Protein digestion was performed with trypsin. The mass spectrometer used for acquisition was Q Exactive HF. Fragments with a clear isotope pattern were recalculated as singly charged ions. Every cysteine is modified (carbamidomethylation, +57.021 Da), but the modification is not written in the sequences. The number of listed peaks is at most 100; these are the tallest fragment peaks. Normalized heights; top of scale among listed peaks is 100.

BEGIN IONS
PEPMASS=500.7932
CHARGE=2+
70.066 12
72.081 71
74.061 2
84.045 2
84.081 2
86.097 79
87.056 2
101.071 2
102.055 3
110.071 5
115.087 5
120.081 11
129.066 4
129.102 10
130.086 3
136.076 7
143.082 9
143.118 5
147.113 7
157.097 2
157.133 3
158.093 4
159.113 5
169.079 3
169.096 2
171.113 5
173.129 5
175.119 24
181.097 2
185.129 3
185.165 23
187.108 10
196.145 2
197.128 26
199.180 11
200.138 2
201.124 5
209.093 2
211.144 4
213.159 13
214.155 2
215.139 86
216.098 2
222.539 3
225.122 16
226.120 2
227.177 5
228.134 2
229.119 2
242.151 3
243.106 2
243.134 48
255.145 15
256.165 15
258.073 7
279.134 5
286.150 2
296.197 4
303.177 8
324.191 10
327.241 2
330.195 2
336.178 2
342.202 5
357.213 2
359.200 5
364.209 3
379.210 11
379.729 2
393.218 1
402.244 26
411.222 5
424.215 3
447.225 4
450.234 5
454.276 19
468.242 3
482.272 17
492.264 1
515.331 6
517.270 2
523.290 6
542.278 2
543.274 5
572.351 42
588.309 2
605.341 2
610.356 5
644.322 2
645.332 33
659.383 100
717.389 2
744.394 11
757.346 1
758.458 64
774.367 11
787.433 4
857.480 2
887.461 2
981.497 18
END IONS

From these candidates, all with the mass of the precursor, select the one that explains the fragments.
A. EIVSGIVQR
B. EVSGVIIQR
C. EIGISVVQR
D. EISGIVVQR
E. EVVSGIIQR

Option: A; peptide: EIVSGIVQR.

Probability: 0.99
Marked peaks:
imm(V)	72.081
imm(E-H2O)	84.045
imm(L/I)	86.097
imm(Q)	101.071
a1	102.055
internal GI-CO	143.118
y1-NH3	158.093
internal VS-CO	159.113
internal VS-H2O	169.096
internal GI	171.113
y1	175.119
internal IV-CO	185.165
internal VS	187.108
internal VQ-CO	200.138
internal IV	213.159
a2	215.139
b2-H2O	225.122
internal VQ	228.134
b2	243.134
y2-NH3	286.150
y2	303.177
b3-H2O	324.191
y6 2+	330.195
b3	342.202
internal IVSG	357.213
y7 2+	379.729
y3	402.244
b4-H2O	411.222
b5-H2O	468.242
y4	515.331
y5	572.351
y6	659.383
y7	758.458